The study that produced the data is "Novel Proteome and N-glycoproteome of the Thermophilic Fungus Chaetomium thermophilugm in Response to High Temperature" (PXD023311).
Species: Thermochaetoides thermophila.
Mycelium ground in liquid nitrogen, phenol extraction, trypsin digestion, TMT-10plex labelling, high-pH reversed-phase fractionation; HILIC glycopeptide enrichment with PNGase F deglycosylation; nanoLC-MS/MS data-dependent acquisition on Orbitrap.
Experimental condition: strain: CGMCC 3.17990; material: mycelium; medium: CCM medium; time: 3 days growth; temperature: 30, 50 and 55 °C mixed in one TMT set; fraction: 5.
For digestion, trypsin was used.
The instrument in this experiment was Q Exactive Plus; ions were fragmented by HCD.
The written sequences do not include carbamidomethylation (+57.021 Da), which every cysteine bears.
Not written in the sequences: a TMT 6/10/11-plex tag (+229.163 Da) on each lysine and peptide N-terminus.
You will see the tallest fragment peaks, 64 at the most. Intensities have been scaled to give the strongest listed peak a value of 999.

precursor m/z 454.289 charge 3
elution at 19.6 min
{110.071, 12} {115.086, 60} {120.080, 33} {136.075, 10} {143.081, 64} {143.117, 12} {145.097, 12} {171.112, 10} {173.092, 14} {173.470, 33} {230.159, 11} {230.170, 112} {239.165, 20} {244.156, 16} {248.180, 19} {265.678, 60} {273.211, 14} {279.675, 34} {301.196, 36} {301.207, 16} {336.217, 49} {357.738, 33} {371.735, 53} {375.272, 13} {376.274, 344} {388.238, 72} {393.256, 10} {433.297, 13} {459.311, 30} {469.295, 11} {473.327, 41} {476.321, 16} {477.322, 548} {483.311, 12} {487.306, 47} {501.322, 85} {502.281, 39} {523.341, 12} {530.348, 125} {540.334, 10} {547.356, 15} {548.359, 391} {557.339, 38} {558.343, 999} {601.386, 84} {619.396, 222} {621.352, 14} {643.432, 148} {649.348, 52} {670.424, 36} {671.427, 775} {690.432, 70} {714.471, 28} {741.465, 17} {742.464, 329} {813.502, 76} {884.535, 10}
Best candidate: ASLGLAAATK (almost certain)
Chemical formula: C55[13C]8H111N13[15N]2O17 | Explained intensity: 89% | Bond coverage: 9 of 9 | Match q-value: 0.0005 | Observed mass: 1359.845 Da
What each peak is:
| m/z | ion |
|---|---|
| 376.274 | y1 |
| 477.322 | y2 |
| 239.165 | y2++ |
| 548.359 | y3 |
| 619.396 | y4 |
| 690.432 | y5 |
| 301.207 | b1 |
| 388.238 | b2 |
| 501.322 | b3 |
| 558.343 | b4 |
| 671.427 | b5 |
| 742.464 | b6 |
| 813.502 | b7 |
| 884.535 | b8 |
| 459.311 | y2-H2O |
| 230.159 | y2-H2O++ |
| 530.348 | y3-H2O |
| 265.678 | y3-H2O++ |
| 601.386 | y4-H2O |
| 301.196 | y4-H2O++ |
| 393.256 | y6-H2O++ |
| 483.311 | b3-H2O |
| 540.334 | b4-H2O |
| 273.211 | a1 |
| 473.327 | a3 |
| 643.432 | a5 |
| 714.471 | a6 |
| 115.086 | AA-CO internal |
| 143.081 | AA internal |
| 143.117 | LG-CO internal |
| 145.097 | AT-CO internal |
| 171.112 | LG internal |
| 173.092 | AT internal |
| 230.170 | intact tag |